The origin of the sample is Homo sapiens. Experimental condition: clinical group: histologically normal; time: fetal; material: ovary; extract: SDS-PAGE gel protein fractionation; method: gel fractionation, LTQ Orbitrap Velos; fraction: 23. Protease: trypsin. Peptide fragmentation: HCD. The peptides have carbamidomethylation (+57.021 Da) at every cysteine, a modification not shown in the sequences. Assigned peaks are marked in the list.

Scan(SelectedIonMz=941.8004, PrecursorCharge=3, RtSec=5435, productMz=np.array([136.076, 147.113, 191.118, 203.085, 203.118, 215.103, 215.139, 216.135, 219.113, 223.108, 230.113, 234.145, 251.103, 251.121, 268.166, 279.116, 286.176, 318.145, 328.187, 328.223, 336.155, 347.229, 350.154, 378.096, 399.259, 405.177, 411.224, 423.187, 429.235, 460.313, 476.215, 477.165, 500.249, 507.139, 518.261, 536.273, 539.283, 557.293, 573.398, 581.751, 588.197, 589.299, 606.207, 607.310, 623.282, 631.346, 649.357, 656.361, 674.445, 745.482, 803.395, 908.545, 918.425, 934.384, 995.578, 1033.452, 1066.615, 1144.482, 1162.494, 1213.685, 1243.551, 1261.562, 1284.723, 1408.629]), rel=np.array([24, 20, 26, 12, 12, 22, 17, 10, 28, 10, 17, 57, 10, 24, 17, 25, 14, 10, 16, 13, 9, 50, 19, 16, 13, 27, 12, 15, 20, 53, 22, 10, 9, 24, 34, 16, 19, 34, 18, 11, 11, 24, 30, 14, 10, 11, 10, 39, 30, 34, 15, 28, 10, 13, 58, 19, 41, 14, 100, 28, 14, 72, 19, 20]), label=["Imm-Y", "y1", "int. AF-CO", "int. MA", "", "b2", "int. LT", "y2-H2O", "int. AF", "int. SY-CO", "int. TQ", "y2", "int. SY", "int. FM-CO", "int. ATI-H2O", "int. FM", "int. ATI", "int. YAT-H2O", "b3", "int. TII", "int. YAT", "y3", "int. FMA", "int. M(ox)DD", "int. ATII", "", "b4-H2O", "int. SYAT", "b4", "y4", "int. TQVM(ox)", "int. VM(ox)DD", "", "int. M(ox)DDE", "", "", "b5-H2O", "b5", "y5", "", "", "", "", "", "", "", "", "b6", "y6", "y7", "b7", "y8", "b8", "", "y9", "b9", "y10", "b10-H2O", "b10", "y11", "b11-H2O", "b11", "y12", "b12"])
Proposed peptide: VDLTQVM(ox)DDEVFMAFASYATIILSK (prob. 99%)
Mods: oxidation on M7; Formula: C127H199N27O41S2; Precursor error: +1.3 ppm; Bond coverage: 23 of 24; From protein: Microsomal glutathione S-transferase 1 (MGST1, P10620); Position in protein: 2-26; Organism: Homo sapiens; Neutral mass: 2822.379 Da; Order not fixed by the main ion series: V1-D2